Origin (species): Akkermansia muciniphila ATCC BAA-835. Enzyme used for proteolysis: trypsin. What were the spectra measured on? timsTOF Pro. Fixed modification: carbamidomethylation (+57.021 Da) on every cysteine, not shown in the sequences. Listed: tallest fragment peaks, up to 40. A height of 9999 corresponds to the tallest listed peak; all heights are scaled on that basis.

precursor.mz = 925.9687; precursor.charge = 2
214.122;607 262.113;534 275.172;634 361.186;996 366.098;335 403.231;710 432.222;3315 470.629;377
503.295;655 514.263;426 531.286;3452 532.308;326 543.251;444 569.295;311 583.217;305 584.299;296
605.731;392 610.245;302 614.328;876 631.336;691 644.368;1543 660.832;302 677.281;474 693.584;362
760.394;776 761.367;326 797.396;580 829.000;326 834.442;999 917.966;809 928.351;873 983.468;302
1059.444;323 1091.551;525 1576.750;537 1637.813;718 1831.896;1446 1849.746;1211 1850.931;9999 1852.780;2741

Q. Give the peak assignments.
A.
275.172 → y3
403.231 → y4
644.368 → y6
834.442 → y7
1091.551 → y9
660.832 → y11^2+
1637.813 → y14
214.122 → b2
361.186 → b3
432.222 → b4
531.286 → b5
760.394 → b7
1576.750 → b13
514.263 → b5-17
614.328 → b6-18
503.295 → a5
1850.931 → p

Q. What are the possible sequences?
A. VNFAVTQQEW[Trp->Kynurenin]IQQAGK (0.90)